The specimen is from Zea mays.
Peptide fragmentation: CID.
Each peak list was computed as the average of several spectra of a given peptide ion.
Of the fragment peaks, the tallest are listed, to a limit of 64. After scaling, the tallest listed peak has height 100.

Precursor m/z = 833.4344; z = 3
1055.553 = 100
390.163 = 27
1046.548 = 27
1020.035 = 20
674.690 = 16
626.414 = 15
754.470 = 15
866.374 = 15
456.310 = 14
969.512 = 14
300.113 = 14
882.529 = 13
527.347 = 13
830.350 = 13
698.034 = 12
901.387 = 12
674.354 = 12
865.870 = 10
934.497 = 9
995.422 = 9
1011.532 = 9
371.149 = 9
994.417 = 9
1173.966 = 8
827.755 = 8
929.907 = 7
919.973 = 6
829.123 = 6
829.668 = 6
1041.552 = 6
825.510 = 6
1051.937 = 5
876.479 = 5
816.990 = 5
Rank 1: ALSPLLQHKPQPPAATTDATAPSDA 60% / something else 40%
Assigned peaks:
b21 2+: 1055.553
b21-H2O 2+: 1046.548
b20 2+: 1020.035
b19 2+: 969.512
y9-H2O: 830.350
b20-NH3 2+: 1011.532
y4-H2O: 371.149
prec-NH3 3+: 827.755
b17 2+: 876.479
b16-H2O 2+: 816.990